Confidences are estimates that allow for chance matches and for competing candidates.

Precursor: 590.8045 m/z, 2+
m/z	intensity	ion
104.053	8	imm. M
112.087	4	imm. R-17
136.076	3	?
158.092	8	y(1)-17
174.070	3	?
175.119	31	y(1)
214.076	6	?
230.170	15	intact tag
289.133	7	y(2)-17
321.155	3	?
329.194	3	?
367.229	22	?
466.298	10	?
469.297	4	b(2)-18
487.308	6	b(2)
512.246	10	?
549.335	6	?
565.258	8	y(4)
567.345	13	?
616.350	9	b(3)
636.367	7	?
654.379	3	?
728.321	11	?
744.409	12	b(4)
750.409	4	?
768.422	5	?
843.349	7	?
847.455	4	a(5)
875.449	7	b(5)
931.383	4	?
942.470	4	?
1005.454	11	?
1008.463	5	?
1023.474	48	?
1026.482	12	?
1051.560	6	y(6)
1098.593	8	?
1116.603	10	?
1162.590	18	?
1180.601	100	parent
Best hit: EK(+229.16)EQMMR (99%)
PTMs: a TMT 6/10/11-plex tag on K2
Molecular formula: C45[13C]4H86N13[15N]O15S2
Protein match: Ezrin (EZR, P15311)
Neutral mass: 1179.594 Da

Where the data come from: Organism of origin: Homo sapiens. Conditions of this sample: material: esophageal biopsy; multiplexed: Barrett's esophagus, paired adjacent normal and non-Barrett's control biopsies. The peptides result from digestion with trypsin. The mass spectrometer was Q Exactive HF-X. The software merged each recognised isotope cluster into one peak at charge 1.